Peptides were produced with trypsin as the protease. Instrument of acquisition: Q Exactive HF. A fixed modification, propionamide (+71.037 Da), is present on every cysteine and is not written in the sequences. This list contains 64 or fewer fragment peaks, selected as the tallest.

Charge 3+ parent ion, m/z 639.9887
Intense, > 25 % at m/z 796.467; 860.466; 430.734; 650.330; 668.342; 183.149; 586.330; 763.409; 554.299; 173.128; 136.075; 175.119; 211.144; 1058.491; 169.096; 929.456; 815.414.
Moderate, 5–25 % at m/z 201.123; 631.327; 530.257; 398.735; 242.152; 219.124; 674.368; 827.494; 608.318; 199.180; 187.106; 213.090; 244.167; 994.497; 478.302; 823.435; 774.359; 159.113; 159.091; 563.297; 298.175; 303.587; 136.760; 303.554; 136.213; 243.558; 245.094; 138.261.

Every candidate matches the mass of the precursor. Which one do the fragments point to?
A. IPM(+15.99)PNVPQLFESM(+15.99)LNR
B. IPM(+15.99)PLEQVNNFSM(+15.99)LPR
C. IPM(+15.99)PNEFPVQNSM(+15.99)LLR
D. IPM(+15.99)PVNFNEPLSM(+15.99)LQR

The answer is D. Matched ions (b and y): 3 for A, 3 for B, 2 for C and 12 for D.

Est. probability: 98%
Explained peaks:
* 175.119 = y1
* 563.297 = y4
* 650.330 = y5
* 763.409 = y6
* 860.466 = y7
* 430.734 = y7 2+
* 211.144 = b2
* 554.299 = b5
* 668.342 = b6
* 815.414 = b7
* 929.456 = b8
* 1058.491 = b9
* 586.330 = y5-CH4SO
* 796.467 = y7-CH4SO
* 398.735 = y7-CH4SO 2+
* 994.497 = b9-CH4SO
* 183.149 = a2
* 173.128 = int. LS-CO
* 201.123 = int. LS
* 242.152 = int. LQ
* 245.094 = int. PM(+15.99)
* 298.175 = int. PLS